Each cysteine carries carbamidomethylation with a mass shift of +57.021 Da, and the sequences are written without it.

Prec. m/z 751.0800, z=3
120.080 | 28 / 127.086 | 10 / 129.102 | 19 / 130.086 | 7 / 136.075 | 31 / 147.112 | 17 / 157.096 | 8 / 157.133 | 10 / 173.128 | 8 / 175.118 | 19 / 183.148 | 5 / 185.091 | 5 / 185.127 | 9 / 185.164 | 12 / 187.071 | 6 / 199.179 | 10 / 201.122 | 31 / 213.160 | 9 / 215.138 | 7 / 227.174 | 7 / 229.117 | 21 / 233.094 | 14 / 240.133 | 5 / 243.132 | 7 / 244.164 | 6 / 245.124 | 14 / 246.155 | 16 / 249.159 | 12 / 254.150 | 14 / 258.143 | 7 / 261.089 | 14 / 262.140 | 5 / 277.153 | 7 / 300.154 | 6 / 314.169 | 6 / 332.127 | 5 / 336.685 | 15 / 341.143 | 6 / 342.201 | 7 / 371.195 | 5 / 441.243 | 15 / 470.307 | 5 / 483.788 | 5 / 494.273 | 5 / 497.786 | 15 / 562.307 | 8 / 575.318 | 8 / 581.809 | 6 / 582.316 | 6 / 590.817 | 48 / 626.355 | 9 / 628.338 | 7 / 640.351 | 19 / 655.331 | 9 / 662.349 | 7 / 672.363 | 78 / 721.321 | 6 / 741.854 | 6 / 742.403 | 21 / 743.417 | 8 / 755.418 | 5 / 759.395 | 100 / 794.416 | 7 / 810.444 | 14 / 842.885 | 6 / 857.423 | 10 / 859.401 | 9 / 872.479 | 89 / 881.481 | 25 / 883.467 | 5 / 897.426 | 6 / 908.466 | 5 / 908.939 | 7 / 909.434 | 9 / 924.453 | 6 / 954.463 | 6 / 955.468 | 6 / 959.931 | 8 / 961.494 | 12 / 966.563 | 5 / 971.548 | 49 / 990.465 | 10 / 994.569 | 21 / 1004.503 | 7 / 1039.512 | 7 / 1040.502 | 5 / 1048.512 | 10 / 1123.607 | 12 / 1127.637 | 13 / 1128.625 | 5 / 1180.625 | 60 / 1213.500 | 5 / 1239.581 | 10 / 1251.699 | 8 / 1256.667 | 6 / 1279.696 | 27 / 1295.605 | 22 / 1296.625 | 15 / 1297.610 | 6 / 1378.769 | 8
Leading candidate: LLSRPQDALEGVVLSPSLEAR with an M+1 precursor
Probability: 0.90
Other possibilities: none found
PTMs: none
Matched intensity: 62%
Cleavages seen: 14 of 20
From protein: ATPase family AAA domain-containing protein 3A (ATAD3A, Q9NVI7)
Position in protein: 307-327
Neutral mass: 2250.218 Da (M+1 peak)
Order not shown by the fragments: S3-R4, P5-D7, S17-E19
Peak labels: {"int GV-CO": 129.102, "int GV": 157.096, "int AL-CO": 157.133, "int LS-CO": 173.128, "y1": 175.118, "int SP": 185.091, "int AL": 185.127, "int VL-CO": 185.164, "int DA": 187.071, "a2": 199.179, "int LS": 201.122, "int VL": 213.160, "int LE-CO": 215.138, "b2": 227.174, "int LE": 243.132, "y2": 246.155, "int DAL": 300.154, "int ALE": 314.169, "y6²⁺": 336.685, "int PQD": 341.143, "y7-H2O²⁺": 371.195, "b8²⁺": 441.243, "b4": 470.307, "b9²⁺": 497.786, "b10²⁺": 562.307, "y5": 575.318, "b11-H2O²⁺": 581.809, "b11-H2O²⁺ M+1": 582.316, "b11²⁺": 590.817, "b12²⁺": 640.351, "y6": 672.363, "y7": 759.395, "b7": 810.444, "y8": 872.479, "b8": 881.481, "a9": 966.563, "y9": 971.548, "b9": 994.569, "b10": 1123.607, "y11": 1127.637, "b11": 1180.625, "a12": 1251.699, "b12": 1279.696, "b13": 1378.769}

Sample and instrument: Derived from Homo sapiens. The enzyme used for digestion was trypsin. Note that fragmentation was by HCD.